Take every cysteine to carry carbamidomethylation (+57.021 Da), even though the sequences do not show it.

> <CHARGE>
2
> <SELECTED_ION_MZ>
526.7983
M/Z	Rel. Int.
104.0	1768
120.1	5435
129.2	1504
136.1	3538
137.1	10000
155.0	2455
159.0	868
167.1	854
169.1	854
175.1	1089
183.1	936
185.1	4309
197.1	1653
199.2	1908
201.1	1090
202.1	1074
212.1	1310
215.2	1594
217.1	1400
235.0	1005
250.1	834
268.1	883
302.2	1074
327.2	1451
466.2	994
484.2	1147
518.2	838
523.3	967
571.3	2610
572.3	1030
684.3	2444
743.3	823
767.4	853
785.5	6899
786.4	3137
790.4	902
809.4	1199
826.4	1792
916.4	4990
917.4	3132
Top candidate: K(+8.01)MTLSLADR(+10.01), confident, 99%
Formula: C31[13C]12H79N7[15N]6O14S
Calculated mass: 1051.5815 Da
Explained intensity: 43%
From protein: RNA polymerase-associated protein LEO1 (LEO1, Q8WVC0)
Location: 503-511
Stretches of unproven order: L6-D8
What each peak is: y1 (185.1) | y4 (484.2) | y5 (571.3) | y6 (684.3) | y7 (785.5) | y8 (916.4) | b2 (268.1) | y1-H2O (167.1) | y4-H2O (466.2) | y7-H2O (767.4) | b2-H2O (250.1) | imm M (104.0) | y5 isotope (572.3) | y7 isotope (786.4) | y8 isotope (917.4)

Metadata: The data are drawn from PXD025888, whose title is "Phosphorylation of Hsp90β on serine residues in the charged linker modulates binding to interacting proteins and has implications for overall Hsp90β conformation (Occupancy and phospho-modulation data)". The sample originates from Homo sapiens. The mass spectrometer was Orbitrap Fusion. Fragment masses are of low resolution, good to about 0.5 m/z.